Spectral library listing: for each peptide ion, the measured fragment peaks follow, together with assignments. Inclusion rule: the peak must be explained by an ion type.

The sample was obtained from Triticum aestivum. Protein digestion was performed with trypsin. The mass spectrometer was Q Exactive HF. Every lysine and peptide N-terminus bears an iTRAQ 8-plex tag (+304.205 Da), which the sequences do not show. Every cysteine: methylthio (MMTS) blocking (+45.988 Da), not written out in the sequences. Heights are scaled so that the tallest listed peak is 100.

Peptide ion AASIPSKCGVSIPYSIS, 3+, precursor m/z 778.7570
[233.128, 100%] internal PY-CO,
[376.243, 90%] b1,
[819.440, 90%] b11-H2O^2,
[534.312, 88%] b3,
[828.451, 81%] b11^2,
[875.984, 77%] b12-H2O^2,
[784.933, 74%] b10^2,
[884.987, 69%] b12^2,
[647.395, 66%] b4,
[516.300, 57%] b3-H2O,
[136.075, 51%] immonium Y,
[201.122, 51%] y2-H2O,
[305.207, 46%] cleaved tag,
[629.383, 42%] b4-H2O,
[447.279, 39%] b2,
[261.122, 33%] internal PY,
[566.279, 33%] y5,
[219.133, 31%] y2,
[619.399, 29%] a4,
[735.399, 27%] b9^2
How sure: 0.99